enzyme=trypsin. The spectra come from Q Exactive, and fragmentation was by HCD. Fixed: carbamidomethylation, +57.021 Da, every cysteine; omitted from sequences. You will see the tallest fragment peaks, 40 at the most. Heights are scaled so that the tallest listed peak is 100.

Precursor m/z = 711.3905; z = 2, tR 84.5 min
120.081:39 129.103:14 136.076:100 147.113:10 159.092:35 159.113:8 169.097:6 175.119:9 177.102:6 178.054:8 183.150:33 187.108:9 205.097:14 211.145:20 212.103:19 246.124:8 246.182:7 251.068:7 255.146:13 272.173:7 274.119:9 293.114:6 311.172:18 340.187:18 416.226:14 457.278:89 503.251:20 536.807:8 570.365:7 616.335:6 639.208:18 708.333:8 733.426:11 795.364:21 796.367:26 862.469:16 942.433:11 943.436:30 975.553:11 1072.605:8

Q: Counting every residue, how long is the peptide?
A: It has 12 residues.

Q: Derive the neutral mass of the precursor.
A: M = (m/z − 1.00728) × 2 = 1420.766 Da.

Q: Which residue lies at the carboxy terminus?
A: Lysine [K].

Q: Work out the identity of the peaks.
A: y1 +K at 147.113; y2 +V at 246.182; y4 +PN at 457.278; y5 +I at 570.365; y6 +Y at 733.426; y7 +E at 862.469; y8 +L at 975.553; y9 +P at 1072.605; y9^2 at 536.807; b2 +VS at 187.108; y1-H2O at 129.103; b2-H2O at 169.097; a2 at 159.113; internal PNV at 311.172; internal PLE at 340.187; internal YPLE at 503.251; internal PLEYI at 616.335; immonium Y at 136.076

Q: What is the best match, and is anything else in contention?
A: VSYPLEYIPNVK
ID confidence: very strong
Not ruled out: nothing close

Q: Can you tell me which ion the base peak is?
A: mz=136.076; ion=immonium Y; description=the immonium ion of tyrosine

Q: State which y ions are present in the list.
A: y1, y2, y4, y5, y6, y7, y8 and y9.

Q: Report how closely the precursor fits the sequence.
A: The computed m/z is 711.3874; the error is therefore +4.4 ppm.

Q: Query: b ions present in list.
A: b2.